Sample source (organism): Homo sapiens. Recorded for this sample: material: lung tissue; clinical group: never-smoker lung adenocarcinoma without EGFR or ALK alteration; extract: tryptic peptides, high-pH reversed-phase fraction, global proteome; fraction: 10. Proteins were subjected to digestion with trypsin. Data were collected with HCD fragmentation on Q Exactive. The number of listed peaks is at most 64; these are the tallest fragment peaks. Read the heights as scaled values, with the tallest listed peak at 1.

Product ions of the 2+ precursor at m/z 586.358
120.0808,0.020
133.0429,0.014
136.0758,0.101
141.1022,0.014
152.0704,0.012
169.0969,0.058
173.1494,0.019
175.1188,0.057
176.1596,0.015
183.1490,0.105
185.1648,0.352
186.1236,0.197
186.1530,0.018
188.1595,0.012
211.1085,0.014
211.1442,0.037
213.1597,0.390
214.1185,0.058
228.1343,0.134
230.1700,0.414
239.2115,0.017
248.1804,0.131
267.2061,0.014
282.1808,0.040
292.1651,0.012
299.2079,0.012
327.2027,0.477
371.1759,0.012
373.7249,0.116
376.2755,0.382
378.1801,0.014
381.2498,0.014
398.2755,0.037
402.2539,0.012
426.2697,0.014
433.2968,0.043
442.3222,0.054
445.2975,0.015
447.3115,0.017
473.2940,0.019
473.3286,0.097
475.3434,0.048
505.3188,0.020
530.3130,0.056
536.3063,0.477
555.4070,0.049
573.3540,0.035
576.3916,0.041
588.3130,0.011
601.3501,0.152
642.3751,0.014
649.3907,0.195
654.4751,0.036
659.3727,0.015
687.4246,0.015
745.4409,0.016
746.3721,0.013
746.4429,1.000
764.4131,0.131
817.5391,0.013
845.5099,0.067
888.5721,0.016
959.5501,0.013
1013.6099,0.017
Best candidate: VLNVPLC(+57.02)K(+229.16)
Match confidence: 0.99
Other contenders: nothing close
Mods: carbamidomethylation on C7 and a TMT 6/10/11-plex tag on K8
Monoisotopic mass: 1170.6998 Da
Matched intensity: 75%
Source protein: Folate receptor alpha (FOLR1, P15328)
Organism: Homo sapiens
Order not fixed by the main ion series: V1-L2
Peak labels:
mz,ion
376.2755,y1
536.3063,y2
649.3907,y3
746.4429,y4
373.7249,y4^2
845.5099,y5
959.5501,y6
213.1597,b2
327.2027,b3
426.2697,b4
185.1648,a2
299.2079,a3
398.2755,a4
183.1490,internal PL-CO
186.1236,internal NV-CO
211.1442,internal PL
214.1185,internal NV
228.1343,internal LN
371.1759,internal PLC(+57.02)
133.0429,Imm-C(cam)
230.1700,tag ion